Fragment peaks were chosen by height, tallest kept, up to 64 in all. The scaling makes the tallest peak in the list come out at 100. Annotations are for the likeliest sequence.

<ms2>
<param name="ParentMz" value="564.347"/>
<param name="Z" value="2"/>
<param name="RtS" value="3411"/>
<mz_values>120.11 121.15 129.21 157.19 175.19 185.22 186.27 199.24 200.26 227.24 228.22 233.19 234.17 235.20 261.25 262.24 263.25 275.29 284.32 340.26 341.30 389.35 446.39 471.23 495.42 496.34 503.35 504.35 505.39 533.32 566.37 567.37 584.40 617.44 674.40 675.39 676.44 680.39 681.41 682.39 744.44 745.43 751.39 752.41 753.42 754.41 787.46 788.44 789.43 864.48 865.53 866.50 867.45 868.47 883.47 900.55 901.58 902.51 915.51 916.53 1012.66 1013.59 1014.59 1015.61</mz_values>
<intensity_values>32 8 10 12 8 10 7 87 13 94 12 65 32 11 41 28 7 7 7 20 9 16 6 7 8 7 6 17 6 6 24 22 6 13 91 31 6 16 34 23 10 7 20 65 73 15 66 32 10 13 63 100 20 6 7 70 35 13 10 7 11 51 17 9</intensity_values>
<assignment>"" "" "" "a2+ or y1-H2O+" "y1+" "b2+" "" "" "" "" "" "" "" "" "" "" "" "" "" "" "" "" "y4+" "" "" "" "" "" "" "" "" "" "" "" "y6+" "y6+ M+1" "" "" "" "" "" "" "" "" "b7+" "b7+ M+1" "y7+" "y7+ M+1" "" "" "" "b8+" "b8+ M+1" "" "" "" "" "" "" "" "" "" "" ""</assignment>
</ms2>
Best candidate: ALRLVEAISR
ID confidence: leaning
Runners-up: ILLLGLDNAGK as its M+1 isotope (doubtful)

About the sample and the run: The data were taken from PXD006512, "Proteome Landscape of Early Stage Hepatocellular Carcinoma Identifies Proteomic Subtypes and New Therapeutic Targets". Species sampled: Homo sapiens. Tissue lysed in T-PER, FASP tryptic digestion, high-pH reversed-phase tip fractionation into 6 fractions; nanoLC (C18, 78 min gradient) on Orbitrap Fusion, label-free DDA with HCD and ion-trap MS2. Cleaved with trypsin. Note that the data were acquired on Orbitrap Fusion with HCD fragmentation. Fragments were measured at unit resolution, so match them within 0.5 m/z.